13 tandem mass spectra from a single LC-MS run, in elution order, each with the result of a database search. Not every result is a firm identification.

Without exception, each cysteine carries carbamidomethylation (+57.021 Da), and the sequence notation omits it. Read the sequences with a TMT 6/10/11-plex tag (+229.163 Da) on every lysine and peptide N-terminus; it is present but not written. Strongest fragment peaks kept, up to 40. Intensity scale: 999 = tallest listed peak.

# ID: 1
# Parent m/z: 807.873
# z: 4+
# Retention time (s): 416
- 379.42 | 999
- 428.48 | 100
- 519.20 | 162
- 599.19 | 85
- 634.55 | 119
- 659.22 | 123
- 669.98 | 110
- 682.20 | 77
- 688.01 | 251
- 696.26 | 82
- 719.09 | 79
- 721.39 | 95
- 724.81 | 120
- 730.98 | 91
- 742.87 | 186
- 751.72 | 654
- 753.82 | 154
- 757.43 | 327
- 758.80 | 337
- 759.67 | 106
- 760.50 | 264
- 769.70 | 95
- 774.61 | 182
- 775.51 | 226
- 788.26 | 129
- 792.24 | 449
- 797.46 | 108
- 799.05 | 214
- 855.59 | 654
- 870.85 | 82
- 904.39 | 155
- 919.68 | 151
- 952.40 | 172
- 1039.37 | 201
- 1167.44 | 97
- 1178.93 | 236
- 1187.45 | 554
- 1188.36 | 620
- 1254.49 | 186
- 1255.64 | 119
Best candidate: TKS(ph)PPASSAASADQHSQSGSSSDNTER (35%); TKSPPASS(ph)AASADQHSQSGSSSDNTER (30%); TKSPPAS(ph)SAASADQHSQSGSSSDNTER (25%)
The site of the modification is ambiguous.
Identified fragments, assuming the first:
519.20: y_4
721.39: y_6
1039.37: y_10
1167.44: y_11
1254.49: y_12
696.26: y_13 2+
760.50: y_14 2+
1187.45: y_24 2+
792.24: y_24 3+
719.09: b_10 2+
919.68: b_14 2+
659.22: b_15 3+
730.98: b_17 3+
904.39: b_23 3+
757.43: b_3-H3PO4
379.42: b_3-H3PO4 2+
599.19: b_8-H3PO4 2+
634.55: b_9-H3PO4 2+
669.98: b_10-H3PO4 2+
855.59: b_13 2+ or b_3
952.40: y_9 or b_4
1255.64: y_12 isotope

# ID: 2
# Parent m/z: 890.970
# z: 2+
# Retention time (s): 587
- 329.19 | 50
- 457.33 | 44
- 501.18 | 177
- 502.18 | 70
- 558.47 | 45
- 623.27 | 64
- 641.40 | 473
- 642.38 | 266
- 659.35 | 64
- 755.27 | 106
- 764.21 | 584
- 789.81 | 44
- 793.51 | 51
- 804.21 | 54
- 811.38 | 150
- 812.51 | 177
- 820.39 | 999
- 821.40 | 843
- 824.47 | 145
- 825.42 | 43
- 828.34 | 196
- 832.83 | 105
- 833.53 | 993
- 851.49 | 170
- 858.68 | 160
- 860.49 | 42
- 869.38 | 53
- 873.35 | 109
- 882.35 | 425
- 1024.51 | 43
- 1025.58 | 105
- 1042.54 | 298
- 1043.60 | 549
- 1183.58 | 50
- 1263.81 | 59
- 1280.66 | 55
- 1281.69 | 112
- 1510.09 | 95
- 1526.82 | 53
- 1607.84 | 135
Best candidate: VQTT(ph)PSKPGGDR (60%); VQTTPS(ph)KPGGDR (35%)
The site of the modification is ambiguous.
Identified fragments, assuming the first:
501.18: y_5
858.68: y_6
1042.54: y_8
457.33: b_2
558.47: b_3
1280.66: b_7
1024.51: y_8-H2O
1025.58: y_8-NH3
641.40: b_4-H3PO4
1263.81: b_7-NH3
755.27: b_11-H3PO4 2+
882.35: precursor-H2O 2+
502.18: y_5 isotope

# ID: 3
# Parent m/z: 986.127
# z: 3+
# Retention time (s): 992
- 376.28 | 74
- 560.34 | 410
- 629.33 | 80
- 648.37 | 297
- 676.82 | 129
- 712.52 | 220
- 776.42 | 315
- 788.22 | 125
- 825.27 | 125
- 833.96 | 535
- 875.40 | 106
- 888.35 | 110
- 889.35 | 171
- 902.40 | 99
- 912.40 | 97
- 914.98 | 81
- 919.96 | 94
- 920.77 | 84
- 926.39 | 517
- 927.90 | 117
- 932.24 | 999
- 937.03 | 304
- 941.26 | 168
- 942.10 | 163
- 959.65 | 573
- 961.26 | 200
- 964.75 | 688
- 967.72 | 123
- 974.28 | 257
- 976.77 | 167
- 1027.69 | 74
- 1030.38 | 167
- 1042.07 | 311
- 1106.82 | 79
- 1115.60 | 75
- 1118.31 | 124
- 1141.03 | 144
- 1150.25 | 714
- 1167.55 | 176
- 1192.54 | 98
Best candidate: STQIENQHQGAQDTSDLM(ox)S(ph)PSK (98%)
Identified fragments:
376.28: y_1
560.34: y_3
1027.69: y_16 2+
788.22: b_5
902.40: b_6
1030.38: b_7
1167.55: b_8
648.37: b_9 2+
676.82: b_10 2+
712.52: b_11 2+
833.96: b_13 2+
927.90: b_15 2+
1042.07: b_17 2+
1115.60: b_18 2+
629.33: y_4-H3PO4
889.35: y_6-H3PO4
1192.54: y_9-H3PO4
914.98: y_15-H3PO4 2+
1150.25: b_19-H3PO4 2+
776.42: b_12 2+ or y_5-H3PO4

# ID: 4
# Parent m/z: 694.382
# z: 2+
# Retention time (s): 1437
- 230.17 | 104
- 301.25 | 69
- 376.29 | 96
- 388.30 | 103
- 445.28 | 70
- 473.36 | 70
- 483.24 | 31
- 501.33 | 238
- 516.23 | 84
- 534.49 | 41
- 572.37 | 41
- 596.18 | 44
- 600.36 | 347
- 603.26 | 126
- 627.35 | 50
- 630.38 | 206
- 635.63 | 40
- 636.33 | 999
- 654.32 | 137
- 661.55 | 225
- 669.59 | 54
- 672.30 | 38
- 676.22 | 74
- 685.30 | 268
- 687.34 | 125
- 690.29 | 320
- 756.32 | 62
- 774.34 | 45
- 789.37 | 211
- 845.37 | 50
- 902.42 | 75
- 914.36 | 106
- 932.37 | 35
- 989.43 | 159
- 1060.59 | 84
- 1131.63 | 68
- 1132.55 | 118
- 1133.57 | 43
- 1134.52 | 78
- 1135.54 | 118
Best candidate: ASLVSSAS(ph)K (95%)
Identified fragments:
376.29: y_1
301.25: b_1
388.30: b_2
501.33: b_3
600.36: b_4
687.34: b_5
774.34: b_6
845.37: b_7
445.28: y_2-H3PO4
516.23: y_3-H3PO4
603.26: y_4-H3PO4
690.29: y_5-H3PO4
789.37: y_6-H3PO4
902.42: y_7-H3PO4
483.24: b_3-H2O
756.32: b_6-H2O
473.36: a_3
572.37: a_4
685.30: precursor-H2O 2+

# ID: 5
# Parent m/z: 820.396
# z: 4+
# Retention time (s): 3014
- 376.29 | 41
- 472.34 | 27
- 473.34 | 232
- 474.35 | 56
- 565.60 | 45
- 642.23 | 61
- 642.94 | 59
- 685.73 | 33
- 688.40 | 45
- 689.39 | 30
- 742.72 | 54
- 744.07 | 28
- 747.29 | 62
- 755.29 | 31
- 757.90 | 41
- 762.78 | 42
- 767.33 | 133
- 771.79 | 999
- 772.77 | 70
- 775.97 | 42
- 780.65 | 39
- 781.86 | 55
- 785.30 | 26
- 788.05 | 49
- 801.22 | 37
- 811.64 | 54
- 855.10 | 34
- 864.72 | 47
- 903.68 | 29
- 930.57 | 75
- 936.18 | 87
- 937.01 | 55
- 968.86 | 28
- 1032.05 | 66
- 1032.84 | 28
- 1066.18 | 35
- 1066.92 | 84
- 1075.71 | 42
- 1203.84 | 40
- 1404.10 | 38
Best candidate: SHSESASPSALSSSPNNLS(ph)PTGWSQPK (40%); SHSESASPSALSSS(ph)PNNLSPTGWSQPK (35%); SHSESASPSALSS(ph)SPNNLSPTGWSQPK (5%); other (20%)
The site of the modification is ambiguous.
Identified fragments, assuming the first:
376.29: y_1
473.34: y_2
688.40: y_4
1066.92: b_19-H2O 2+ or b_19-NH3 2+
474.35: y_2 isotope

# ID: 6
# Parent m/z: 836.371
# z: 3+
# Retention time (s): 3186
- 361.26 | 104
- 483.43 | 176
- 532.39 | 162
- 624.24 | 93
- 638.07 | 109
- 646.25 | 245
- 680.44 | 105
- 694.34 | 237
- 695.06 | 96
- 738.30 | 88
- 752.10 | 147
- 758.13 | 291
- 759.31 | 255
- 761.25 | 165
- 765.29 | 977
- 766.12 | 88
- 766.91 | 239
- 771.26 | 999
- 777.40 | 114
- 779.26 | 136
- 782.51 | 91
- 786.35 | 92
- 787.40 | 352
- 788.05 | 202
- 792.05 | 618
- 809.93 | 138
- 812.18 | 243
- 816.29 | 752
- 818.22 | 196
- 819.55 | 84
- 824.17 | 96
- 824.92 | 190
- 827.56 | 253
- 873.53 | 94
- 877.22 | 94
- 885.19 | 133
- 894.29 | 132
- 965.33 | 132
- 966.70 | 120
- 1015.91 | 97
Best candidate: SLSEIHS(ph)PNIQDSS(ph)FDSVR (50%); SLSEIHS(ph)PNIQDSSFDS(ph)VR (25%); SLSEIHS(ph)PNIQDS(ph)SFDSVR (20%)
The site of the modification is ambiguous.
Identified fragments, assuming the first:
361.26: y_3
877.22: y_7
646.25: b_4
638.07: b_9 2+
694.34: b_10 2+
816.29: b_12 2+
779.26: y_7-H3PO4
483.43: b_7-H3PO4 2+
766.91: b_12-H3PO4 2+
894.29: y_8-H3PO4 or b_14-H3PO4 2+

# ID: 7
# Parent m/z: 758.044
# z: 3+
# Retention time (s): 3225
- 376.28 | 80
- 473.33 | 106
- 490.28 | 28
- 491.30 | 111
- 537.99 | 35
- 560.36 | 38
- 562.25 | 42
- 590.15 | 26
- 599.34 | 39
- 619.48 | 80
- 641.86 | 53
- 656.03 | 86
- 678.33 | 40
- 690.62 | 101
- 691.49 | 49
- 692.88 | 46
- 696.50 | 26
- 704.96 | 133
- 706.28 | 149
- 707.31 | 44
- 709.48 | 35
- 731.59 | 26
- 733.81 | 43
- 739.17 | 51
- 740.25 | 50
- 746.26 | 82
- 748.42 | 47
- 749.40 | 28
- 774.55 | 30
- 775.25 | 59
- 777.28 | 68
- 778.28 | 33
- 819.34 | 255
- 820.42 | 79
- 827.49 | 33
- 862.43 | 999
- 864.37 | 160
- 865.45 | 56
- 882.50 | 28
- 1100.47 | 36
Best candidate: IFSNQPDS(ph)PISASQDK (99%)
Identified fragments:
376.28: y_1
491.30: y_2
619.48: y_3
706.28: y_4
777.28: y_5
864.37: y_6
537.99: y_8 2+
490.28: b_2
819.34: b_5
704.96: b_10 2+
748.42: b_11 2+
827.49: b_13 2+
678.33: y_11-H3PO4 2+
1100.47: b_8-H3PO4
599.34: b_9-H3PO4 2+
656.03: b_10-H3PO4 2+
473.33: y_2-H2O or b_2-NH3
707.31: y_4 isotope
820.42: b_5 isotope
865.45: y_6 isotope

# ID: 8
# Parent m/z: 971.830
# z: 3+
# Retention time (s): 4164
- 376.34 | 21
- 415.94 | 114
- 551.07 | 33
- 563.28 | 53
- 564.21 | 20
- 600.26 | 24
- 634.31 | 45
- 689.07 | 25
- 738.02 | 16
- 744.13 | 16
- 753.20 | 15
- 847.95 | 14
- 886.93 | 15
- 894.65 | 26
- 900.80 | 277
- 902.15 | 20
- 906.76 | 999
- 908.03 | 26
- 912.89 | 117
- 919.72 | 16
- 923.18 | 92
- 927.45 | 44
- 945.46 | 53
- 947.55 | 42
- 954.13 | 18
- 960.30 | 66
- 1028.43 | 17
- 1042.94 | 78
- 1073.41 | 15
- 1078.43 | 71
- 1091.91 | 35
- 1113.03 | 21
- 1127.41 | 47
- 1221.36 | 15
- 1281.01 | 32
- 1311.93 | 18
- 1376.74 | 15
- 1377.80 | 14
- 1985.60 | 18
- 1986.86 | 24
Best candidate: TYS(ph)APAINAIQGGSFES(ph)PKK (60%); T(ph)YSAPAINAIQGGSFES(ph)PKK (25%); TYS(ph)APAINAIQGGS(ph)FESPKK (10%)
The site of the modification is ambiguous.
Identified fragments, assuming the first:
376.34: y_1
415.94: y_3 2+
1091.91: y_16 2+
900.80: b_6
1376.74: y_9-H3PO4
689.07: y_9-H3PO4 2+
1078.43: y_17-H3PO4 2+
563.28: b_3-H3PO4
634.31: b_4-H3PO4
551.07: b_9-H3PO4 2+
564.21: b_3-H3PO4 isotope
1377.80: y_9-H3PO4 isotope

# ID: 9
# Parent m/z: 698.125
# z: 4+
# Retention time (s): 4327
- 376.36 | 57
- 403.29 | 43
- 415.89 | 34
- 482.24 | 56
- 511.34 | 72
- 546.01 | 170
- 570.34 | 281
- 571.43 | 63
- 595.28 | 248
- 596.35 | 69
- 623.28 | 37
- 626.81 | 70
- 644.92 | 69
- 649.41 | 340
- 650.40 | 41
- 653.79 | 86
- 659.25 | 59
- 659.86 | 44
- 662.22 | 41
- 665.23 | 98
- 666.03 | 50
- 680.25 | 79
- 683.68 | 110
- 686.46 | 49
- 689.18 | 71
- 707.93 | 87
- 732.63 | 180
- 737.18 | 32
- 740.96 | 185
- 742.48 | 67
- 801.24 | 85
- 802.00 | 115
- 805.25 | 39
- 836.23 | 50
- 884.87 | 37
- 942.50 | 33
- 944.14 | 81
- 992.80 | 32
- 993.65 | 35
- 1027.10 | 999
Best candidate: DHIPITDS(ph)PVVVQQHMLPPK (98%)
Identified fragments:
376.36: y_1
570.34: y_3
801.24: y_12 2+
884.87: y_13 2+
942.50: y_14 2+
732.63: y_17 3+
482.24: b_2
595.28: b_3
403.29: b_5 2+
511.34: b_7 2+
742.48: b_11 2+
740.96: b_17 3+
836.23: y_13-H3PO4 2+
944.14: y_15-H3PO4 2+
546.01: b_8-H3PO4 2+
683.68: y_4 or b_10-H2O 2+
571.43: y_3 isotope
596.35: b_3 isotope

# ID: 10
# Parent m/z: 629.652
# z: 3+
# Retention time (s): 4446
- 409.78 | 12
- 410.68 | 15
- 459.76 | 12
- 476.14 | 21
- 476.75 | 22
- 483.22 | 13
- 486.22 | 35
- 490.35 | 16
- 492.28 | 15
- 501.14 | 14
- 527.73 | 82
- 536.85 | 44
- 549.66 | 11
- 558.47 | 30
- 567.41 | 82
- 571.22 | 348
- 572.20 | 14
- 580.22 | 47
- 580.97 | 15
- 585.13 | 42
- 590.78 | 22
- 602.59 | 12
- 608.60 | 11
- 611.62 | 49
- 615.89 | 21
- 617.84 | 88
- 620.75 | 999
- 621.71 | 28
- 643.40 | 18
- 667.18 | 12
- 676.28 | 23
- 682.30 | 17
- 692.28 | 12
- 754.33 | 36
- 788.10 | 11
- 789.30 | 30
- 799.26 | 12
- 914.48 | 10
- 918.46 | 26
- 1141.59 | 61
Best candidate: VISFIENTST(ph)PVDR (80%); VISFIENTS(ph)TPVDR (5%)
The site of the modification is ambiguous.
Identified fragments, assuming the first:
486.22: y_4
754.33: y_6
676.28: b_4
789.30: b_5
918.46: b_6
567.41: b_8 2+
476.14: y_8-H2O 2+
558.47: b_8-H2O 2+

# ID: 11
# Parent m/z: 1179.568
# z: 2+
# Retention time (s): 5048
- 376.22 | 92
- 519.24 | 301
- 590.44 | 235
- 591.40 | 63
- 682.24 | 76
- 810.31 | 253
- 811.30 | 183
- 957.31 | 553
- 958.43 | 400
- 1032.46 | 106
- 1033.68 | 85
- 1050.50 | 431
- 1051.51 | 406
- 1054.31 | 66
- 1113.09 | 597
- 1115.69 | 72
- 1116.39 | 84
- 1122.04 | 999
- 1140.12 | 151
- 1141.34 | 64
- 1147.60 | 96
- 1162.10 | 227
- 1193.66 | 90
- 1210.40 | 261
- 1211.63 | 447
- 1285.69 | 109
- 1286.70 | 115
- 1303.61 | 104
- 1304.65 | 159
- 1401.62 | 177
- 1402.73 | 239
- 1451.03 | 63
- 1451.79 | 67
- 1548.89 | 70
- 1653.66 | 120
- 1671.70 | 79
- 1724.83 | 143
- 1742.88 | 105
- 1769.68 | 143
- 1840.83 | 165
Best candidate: SSDYQFPSS(ph)PFTDTLK (95%)
Identified fragments:
590.44: y_3
1050.50: y_7
1304.65: y_9
1401.62: y_10
1548.89: y_11
519.24: b_3
682.24: b_4
810.31: b_5
957.31: b_6
1054.31: b_7
1653.66: b_12
1032.46: y_7-H2O
1303.61: y_10-H3PO4
1210.40: b_9-H3PO4
376.22: y_1 or a_2
591.40: y_3 isotope
958.43: b_6 isotope

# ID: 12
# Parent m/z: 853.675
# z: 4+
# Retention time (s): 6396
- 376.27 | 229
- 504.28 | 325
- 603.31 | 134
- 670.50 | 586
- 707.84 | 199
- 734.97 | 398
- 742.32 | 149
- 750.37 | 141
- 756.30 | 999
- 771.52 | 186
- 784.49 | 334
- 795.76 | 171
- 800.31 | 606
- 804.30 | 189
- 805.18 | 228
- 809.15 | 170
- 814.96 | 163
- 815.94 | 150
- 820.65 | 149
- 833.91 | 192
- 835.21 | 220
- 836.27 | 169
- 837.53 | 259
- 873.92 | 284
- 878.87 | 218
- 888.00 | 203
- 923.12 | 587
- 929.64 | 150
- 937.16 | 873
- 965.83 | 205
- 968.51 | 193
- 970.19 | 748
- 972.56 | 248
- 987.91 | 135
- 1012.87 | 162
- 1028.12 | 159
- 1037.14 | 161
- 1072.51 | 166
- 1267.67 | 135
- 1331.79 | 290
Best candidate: LLDGNLLDGQAEVFGS(ph)DDDHIQFVQK (99%)
Identified fragments:
376.27: y_1
504.28: y_2
603.31: y_3
750.37: y_4
923.12: y_13 2+
972.56: y_14 2+
1037.14: y_15 2+
1072.51: y_16 2+
742.32: b_5
968.51: b_7
670.50: b_11 2+
734.97: b_12 2+
784.49: b_13 2+
970.19: b_16 2+
1267.67: b_21 2+
1331.79: b_22 2+
800.31: y_12-H3PO4 2+
873.92: y_13-H3PO4 2+
987.91: y_15-H3PO4 2+
837.53: b_6-H2O

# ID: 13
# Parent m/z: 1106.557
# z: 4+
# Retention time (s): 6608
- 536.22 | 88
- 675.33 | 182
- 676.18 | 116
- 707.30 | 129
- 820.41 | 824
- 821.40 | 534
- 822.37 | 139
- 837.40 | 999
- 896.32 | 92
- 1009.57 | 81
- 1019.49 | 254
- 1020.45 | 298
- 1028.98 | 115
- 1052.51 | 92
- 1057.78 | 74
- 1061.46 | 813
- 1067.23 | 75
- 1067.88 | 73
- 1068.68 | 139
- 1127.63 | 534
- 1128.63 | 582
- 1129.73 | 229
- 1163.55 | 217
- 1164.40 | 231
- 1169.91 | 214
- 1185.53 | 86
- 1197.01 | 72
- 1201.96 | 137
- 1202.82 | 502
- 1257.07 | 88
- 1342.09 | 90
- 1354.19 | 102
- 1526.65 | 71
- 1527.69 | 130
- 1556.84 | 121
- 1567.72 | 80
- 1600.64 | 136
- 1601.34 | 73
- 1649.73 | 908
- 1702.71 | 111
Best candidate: APVPLLPPLPPPPPEPESSEDPTS(ph)PPEPQDLSSSVCK (70%); APVPLLPPLPPPPPEPESSEDPT(ph)SPPEPQDLSSSVCK (5%); APVPLLPPLPPPPPEPES(ph)SEDPTSPPEPQDLSSSVCK (5%); APVPLLPPLPPPPPEPESS(ph)EDPTSPPEPQDLSSSVCK (5%)
The site of the modification is ambiguous.
Identified fragments, assuming the first:
536.22: y_2
896.32: y_6
1009.57: y_7
675.33: y_10 2+
837.40: y_13 2+
1342.09: y_22 2+
1600.64: y_27 2+
707.30: b_5
820.41: b_6
1127.63: b_9
1601.34: b_29-H3PO4 2+
821.40: b_6 isotope

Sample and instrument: The sample derives from Homo sapiens. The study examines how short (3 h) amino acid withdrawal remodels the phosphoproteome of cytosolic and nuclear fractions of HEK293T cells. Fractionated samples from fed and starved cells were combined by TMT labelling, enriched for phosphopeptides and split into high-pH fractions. Sample conditions: strain: HEK293T; material: cells; extract: phosphopeptide enrichment (Fe-NTA); fraction: 6. Enzyme used for proteolysis: trypsin. Measured on Orbitrap Fusion Lumos (CID). Fragment m/z values are accurate only to about 0.5.